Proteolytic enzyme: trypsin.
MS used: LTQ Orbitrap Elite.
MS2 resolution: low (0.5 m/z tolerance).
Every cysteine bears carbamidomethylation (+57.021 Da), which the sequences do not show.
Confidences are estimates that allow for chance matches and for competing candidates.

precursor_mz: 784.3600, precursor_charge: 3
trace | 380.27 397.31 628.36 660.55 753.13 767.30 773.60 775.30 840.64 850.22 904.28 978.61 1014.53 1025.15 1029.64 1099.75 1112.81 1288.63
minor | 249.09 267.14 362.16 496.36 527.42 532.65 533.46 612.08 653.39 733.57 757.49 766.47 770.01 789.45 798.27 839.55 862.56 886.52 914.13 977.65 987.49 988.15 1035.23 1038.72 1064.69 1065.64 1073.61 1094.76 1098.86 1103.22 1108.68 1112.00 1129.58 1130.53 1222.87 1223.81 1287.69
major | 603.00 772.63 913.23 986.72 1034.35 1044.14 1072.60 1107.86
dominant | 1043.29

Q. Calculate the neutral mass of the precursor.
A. 2350.058 Da = 3 × (m/z − 1.00728).

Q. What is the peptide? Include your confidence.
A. HELFTEEGADGTPKGETFEEK
Confidence: 0.99
Alternatives: none close

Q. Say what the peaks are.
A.
249.09 b2-H2O
267.14 b2
362.16 b3-H2O
380.27 b3
527.42 b4
532.65 y15³⁺ or y9²⁺
603.00 y11-H2O²⁺ or y17-H2O³⁺
612.08 y11²⁺
628.36 b5
653.39 y5
733.57 y14²⁺
757.49 b6
798.27 y15²⁺
839.55 y7
840.64 y7 M+1
850.22 b16²⁺
862.56 y16²⁺
886.52 b7
913.23 y17²⁺
977.65 y18-H2O²⁺
986.72 y18²⁺
1014.53 b9
1034.35 y19-H2O²⁺
1038.72 b19²⁺
1043.29 y19²⁺
1064.69 y9
1065.64 y9 M+1
1098.86 y20-H2O²⁺
1103.22 b20²⁺
1107.86 y20²⁺
1129.58 b10
1130.53 b10 M+1
1222.87 y11
1223.81 y11 M+1
1287.69 b12
1288.63 b12 M+1

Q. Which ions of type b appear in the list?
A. b2, b3, b4, b5, b6, b7, b9, b10, b12, b16, b19 and b20.

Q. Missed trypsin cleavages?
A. 1 in total, after K14.